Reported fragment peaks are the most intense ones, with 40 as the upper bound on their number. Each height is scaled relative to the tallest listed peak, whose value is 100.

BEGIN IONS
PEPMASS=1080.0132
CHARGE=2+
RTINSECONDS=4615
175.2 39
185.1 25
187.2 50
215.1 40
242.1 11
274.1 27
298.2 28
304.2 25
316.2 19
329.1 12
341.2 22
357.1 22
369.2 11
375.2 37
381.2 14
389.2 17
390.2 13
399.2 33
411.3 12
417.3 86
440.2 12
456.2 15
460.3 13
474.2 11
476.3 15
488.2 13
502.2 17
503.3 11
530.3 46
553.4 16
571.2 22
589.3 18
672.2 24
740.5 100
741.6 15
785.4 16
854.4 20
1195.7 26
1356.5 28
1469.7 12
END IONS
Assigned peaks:
175.2,y1
304.2,y2
417.3,y3
530.3,y4
740.5,y6
1356.5,y11
1469.7,y12
215.1,b2
316.2,b3
474.2,b5
589.3,b6
298.2,b3-H2O
399.2,b4-H2O
456.2,b5-H2O
571.2,b6-H2O
672.2,b7-H2O
785.4,b8-H2O
187.2,a2
389.2,a4
741.6,y6 isotope
Proposed peptide: DVTTGDTLC(+57.02)DPEN(+0.98)PIILER [weak]

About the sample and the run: The sample derives from Salmonella phage SPN3US. Experimental condition: material: cells; medium: M9CA medium with glucose. The proteins had been digested by trypsin. Acquisition was done on Orbitrap Fusion Lumos. The fragment scans are low resolution (about ±0.5 m/z).